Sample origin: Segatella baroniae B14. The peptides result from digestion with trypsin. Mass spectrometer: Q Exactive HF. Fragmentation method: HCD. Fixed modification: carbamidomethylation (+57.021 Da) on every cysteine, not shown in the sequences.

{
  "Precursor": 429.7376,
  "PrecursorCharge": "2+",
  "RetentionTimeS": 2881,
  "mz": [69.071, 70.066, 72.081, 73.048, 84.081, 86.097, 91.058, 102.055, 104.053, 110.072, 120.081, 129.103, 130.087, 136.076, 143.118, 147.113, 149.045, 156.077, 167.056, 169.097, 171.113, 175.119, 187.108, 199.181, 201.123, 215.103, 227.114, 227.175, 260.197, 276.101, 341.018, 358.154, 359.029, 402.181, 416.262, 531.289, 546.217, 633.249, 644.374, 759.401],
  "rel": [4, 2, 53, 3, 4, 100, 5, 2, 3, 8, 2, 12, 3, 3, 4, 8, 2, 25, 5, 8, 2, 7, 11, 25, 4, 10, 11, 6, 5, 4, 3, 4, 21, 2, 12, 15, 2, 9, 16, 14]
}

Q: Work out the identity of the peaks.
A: 175.119 -> y1 +R | 416.262 -> y3 +QL | 531.289 -> y4 +D | 644.374 -> y5 +I | 759.401 -> y6 +D | 215.103 -> b2 +VD | 187.108 -> a2 | 72.081 -> imm. V | 86.097 -> imm. L/I

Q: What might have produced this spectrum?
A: VDIDQLR - very strong, 99%

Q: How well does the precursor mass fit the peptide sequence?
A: Computed m/z 429.7376, giving 0.0 ppm error.

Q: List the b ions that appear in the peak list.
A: b2.